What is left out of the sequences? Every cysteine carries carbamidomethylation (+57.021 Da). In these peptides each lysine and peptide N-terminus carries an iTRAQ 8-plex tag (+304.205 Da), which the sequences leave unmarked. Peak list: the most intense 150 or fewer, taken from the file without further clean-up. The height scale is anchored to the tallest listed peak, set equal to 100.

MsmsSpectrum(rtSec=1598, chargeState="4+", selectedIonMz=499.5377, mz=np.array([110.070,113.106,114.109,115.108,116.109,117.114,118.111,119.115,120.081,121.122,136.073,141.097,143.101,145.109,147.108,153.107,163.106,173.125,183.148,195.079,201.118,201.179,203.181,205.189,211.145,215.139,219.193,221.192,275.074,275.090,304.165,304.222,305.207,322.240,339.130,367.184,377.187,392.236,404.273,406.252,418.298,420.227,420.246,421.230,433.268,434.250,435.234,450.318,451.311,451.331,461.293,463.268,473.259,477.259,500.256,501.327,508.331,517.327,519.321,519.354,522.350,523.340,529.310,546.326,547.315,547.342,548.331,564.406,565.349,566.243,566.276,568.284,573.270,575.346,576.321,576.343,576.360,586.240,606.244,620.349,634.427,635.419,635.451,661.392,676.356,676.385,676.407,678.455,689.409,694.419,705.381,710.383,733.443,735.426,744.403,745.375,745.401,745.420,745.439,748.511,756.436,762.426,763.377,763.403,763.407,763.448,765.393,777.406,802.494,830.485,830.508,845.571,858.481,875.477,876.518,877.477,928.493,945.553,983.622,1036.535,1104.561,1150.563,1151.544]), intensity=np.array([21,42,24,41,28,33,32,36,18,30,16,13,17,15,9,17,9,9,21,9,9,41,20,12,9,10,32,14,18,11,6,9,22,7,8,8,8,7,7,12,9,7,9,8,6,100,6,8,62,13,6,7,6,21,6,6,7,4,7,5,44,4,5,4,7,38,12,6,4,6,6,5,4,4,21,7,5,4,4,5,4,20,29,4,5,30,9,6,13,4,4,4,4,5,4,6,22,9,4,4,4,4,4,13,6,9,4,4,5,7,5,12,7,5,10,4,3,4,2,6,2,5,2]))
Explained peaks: tag reporter (113.106) | tag reporter (114.109) | tag reporter (115.108) | tag reporter (116.109) | tag reporter (117.114) | tag reporter (118.111) | tag reporter (119.115) | tag reporter (121.122) | a1 (406.252) | b1 (434.250) | y1 (451.311) | a2 (519.354) | y2 (522.350) | b2 (547.342) | y3 (635.451) | b3 (676.385) | b4-H2O (745.401) | y4 (748.511) | b4 (763.407) | y5 (845.571) | b5-H2O (858.481) | b6 (1036.535) | b7 (1150.563)
Best hit: ELESICNPIIAK
Certainty: 99%
Monoisotopic mass: 1994.1332 Da; Precursor mass error: -5.7 ppm; Share of listed intensity explained: 43%; Precursor neutral mass: 1994.122 Da; Stretches of unproven order: I5-C6

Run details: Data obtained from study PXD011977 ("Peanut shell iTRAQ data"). The sample analysed here came from Arachis hypogaea. Recorded for this sample: run type: fraction series; material: shell; extract: high-pH reversed-phase peptide fraction; itraq channels: mixed treatment conditions. The protease used was trypsin. MS/MS acquired on TripleTOF 5600.